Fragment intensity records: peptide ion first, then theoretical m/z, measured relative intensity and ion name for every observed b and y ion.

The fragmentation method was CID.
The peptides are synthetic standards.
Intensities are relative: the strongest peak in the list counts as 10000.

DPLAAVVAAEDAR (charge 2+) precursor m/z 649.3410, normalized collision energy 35
<pre>
- 213.087: 87 = b2
- 246.156: 1074 = y2
- 316.654: 5 = y6++
- 326.171: 1509 = b3
- 361.183: 1542 = y3
- 366.188: 18 = y7++
- 397.208: 3188 = b4
- 415.722: 26 = y8++
- 451.241: 109 = y9++
- 468.245: 5439 = b5
- 486.759: 22 = y10++
- 490.226: 4402 = y4
- 543.301: 675 = y11++
- 561.263: 10000 = y5
- 567.314: 9258 = b6
- 591.828: 319 = y12++
- 632.300: 8872 = y6
- 666.382: 5869 = b7
- 731.368: 9946 = y7
- 737.419: 8555 = b8
- 808.456: 5137 = b9
- 830.437: 5840 = y8
- 901.474: 6963 = y9
- 937.499: 1750 = b10
- 972.511: 2124 = y10
- 1052.526: 665 = b11
- 1085.595: 219 = y11
- 1123.563: 492 = b12
</pre>

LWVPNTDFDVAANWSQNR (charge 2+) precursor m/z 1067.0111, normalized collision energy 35
<pre>
- 300.171: 375 = b2
- 399.239: 1019 = b3
- 417.220: 600 = y3
- 496.292: 93 = b4
- 504.252: 3054 = y4
- 523.262: 16 = y9++
- 580.776: 24 = y10++
- 610.335: 131 = b5
- 654.310: 83 = y11++
- 690.332: 5249 = y5
- 711.382: 293 = b6
- 711.823: 293 = y12++
- 762.347: 204 = y13++
- 804.375: 5132 = y6
- 819.369: 201 = y14++
- 826.409: 571 = b7
- 875.412: 6348 = y7
- 946.449: 9360 = y8
- 973.478: 606 = b8
- 1010.469: 560 = y17++
- 1045.517: 3801 = y9
- 1088.505: 761 = b9
- 1160.544: 2927 = y10
- 1187.573: 1685 = b10
- 1258.610: 1516 = b11
- 1307.613: 2854 = y11
- 1329.647: 1503 = b12
- 1422.640: 2068 = y12
- 1443.690: 787 = b13
- 1523.687: 1195 = y13
- 1629.770: 967 = b14
- 1637.730: 403 = y14
- 1716.802: 651 = b15
- 1734.783: 10000 = y15
- 1833.851: 549 = y16
- 1844.860: 282 = b16
- 1958.903: 283 = b17
</pre>

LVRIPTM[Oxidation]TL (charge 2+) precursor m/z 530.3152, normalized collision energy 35
<pre>
- 213.160: 506 = b2
- 233.150: 2258 = y2
- 290.202: 11 = b5++
- 369.261: 2246 = b3
- 380.185: 376 = y3
- 414.244: 991 = b7++
- 424.239: 66 = y7++
- 464.768: 10000 = b8++
- 473.773: 511 = y8++
- 481.233: 343 = y4
- 482.345: 5029 = b4
- 578.285: 3835 = y5
- 579.398: 1332 = b5
- 680.445: 845 = b6
- 691.370: 2018 = y6
- 827.481: 3955 = b7
- 847.471: 2303 = y7
- 928.528: 693 = b8
- 946.539: 167 = y8
</pre>

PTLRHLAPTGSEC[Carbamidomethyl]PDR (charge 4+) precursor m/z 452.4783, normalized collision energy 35
<pre>
- 175.119: 267 = y1
- 194.103: 923 = y3++
- 199.108: 291 = b2
- 240.150: 26 = b6+++
- 263.829: 13 = b7+++
- 274.118: 2045 = y4++
- 290.146: 246 = y2
- 296.180: 14 = b8+++
- 303.180: 65 = b5++
- 312.192: 32 = b3
- 329.863: 267 = b9+++
- 338.640: 460 = y5++
- 348.870: 85 = b10+++
- 382.156: 229 = y6++
- 387.199: 9946 = y3
- 395.240: 490 = b7++
- 410.666: 157 = y7++
- 420.895: 8091 = b12+++
- 443.767: 10000 = b8++
- 461.190: 44 = y8++
- 468.293: 9292 = b4
- 474.238: 7827 = b13+++
- 494.290: 160 = b9++
- 499.241: 50 = y13+++
- 506.589: 38 = b14+++
- 509.717: 49 = y9++
- 522.801: 816 = b10++
- 536.935: 56 = y14+++
- 544.931: 78 = b15+++
- 545.235: 78 = y10++
- 547.229: 2769 = y4
- 566.317: 1884 = b11++
- 605.352: 56 = b5
- 630.838: 4851 = b12++
- 670.307: 8 = y12++
- 676.272: 285 = y5
- 710.854: 1025 = b13++
- 718.436: 90 = b6
- 748.357: 21 = y13++
- 759.380: 18 = b14++
- 763.304: 5 = y6
- 789.473: 108 = b7
</pre>

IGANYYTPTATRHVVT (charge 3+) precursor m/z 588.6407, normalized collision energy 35
<pre>
- 171.113: 163 = b2
- 219.134: 187 = y2
- 228.134: 8 = y4++
- 242.150: 282 = b3
- 306.185: 2 = y5++
- 318.202: 54 = y3
- 356.193: 355 = b4
- 392.227: 86 = y7++
- 442.751: 31 = y8++
- 455.261: 115 = y4
- 491.277: 1357 = y9++
- 519.256: 593 = b5
- 541.801: 1731 = y10++
- 611.362: 76 = y5
- 623.333: 3521 = y11++
- 655.330: 94 = b12++
- 682.320: 166 = b6
- 704.865: 3218 = y12++
- 712.410: 250 = y6
- 723.860: 1183 = b13++
- 761.886: 4482 = y13++
- 773.394: 2324 = b14++
- 783.367: 289 = b7
- 783.447: 289 = y7
- 797.405: 4666 = y14++
- 822.928: 479 = b15++
- 825.915: 10000 = y15++
- 880.420: 5 = b8
- 884.495: 77 = y8
- 981.468: 606 = b9
- 981.548: 606 = y9
- 1052.505: 19 = b10
- 1082.595: 122 = y10
- 1153.552: 4 = b11
- 1245.659: 28 = y11
- 1309.654: 6 = b12
- 1408.722: 2 = y12
- 1446.712: 4 = b13
</pre>